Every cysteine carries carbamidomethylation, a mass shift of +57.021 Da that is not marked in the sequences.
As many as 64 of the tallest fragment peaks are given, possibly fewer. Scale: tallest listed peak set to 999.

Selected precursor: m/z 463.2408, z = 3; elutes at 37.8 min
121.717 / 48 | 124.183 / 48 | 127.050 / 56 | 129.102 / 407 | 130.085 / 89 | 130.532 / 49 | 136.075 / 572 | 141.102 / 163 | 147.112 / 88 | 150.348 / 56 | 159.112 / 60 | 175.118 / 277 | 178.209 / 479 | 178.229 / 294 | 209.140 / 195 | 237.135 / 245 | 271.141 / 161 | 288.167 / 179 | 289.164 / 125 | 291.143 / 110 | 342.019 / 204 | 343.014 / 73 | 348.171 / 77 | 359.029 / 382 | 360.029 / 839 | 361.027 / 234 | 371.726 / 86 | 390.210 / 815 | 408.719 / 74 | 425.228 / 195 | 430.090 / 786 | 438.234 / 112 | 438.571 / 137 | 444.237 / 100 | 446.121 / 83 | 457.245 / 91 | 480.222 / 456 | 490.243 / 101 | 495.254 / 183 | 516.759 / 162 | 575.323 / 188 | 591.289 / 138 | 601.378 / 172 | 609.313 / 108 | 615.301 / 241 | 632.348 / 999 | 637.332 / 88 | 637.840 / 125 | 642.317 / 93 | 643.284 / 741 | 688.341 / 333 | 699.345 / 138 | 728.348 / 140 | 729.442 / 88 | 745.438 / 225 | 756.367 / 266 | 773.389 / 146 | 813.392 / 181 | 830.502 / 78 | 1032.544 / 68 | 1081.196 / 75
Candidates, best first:
1) HVENYLK[+114.0429]TNR: confident, 99%
Calculated mass: 1386.7004 Da
Precursor error: +0.1 ppm
Explained intensity: 37%
Cleavages seen: 7 of 9
Source protein: Delta(24)-sterol reductase (DHCR24, Q15392)
Protein positions: 307-316
Precursor neutral mass: 1386.701 Da
Residues the ladder does not order: H1-V2, E3-N4
Fragment ions: 136.075 immonium Y, 175.118 y1, 209.140 a2, 237.135 b2, 289.164 y2, 348.171 b3-H2O, 390.210 y3, 480.222 b4, 632.348 y4, 643.284 b5, 745.438 y5, 756.367 b6

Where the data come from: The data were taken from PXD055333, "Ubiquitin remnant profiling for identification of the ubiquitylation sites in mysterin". Sample species: Homo sapiens. The sample: strain: HEK293T; material: cells; extract: K-ε-GG ubiquitin remnant peptide enrichment. The proteins were cleaved with trypsin. Which instrument and fragmentation? Orbitrap Fusion Lumos and HCD.